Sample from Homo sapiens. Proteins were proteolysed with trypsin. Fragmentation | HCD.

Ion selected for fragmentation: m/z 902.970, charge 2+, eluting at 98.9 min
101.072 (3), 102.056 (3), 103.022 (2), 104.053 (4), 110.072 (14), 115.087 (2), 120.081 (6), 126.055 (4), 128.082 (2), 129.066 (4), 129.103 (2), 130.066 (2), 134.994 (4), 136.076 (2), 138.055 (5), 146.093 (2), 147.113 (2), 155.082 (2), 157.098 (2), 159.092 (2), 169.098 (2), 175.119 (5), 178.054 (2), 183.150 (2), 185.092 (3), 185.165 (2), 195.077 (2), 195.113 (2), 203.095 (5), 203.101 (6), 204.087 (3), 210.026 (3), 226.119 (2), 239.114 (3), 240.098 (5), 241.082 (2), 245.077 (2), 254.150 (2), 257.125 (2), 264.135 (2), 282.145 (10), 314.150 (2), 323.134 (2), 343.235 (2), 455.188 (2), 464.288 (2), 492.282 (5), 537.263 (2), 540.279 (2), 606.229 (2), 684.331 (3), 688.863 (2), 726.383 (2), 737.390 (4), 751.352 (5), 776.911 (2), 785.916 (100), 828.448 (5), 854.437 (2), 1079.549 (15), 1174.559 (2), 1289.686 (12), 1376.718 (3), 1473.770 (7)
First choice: FSPPSPLPQAVFSTSSR
Confidence: 0.99
Could also be: none
Mods: none; Formula: C82H125N21O25; Species: Homo sapiens; Neutral mass: 1803.925 Da
Fragment assignments:
y1: 175.119
y5: 537.263
y6: 684.331
y8: 854.437
y10: 1079.549
y10(2+): 540.279
y12: 1289.686
y13: 1376.718
y13(2+): 688.863
y14: 1473.770
y14(2+): 737.390
y15(2+): 785.916
b7: 726.383
y15-H2O(2+): 776.911
b3-H2O: 314.150
int. SP-CO: 157.098
int. SP: 185.092
int. PP: 195.113
int. PQ: 226.119
int. SPP-H2O: 264.135
int. SPP: 282.145
int. PPSPL: 492.282
imm. Q: 101.072
imm. F: 120.081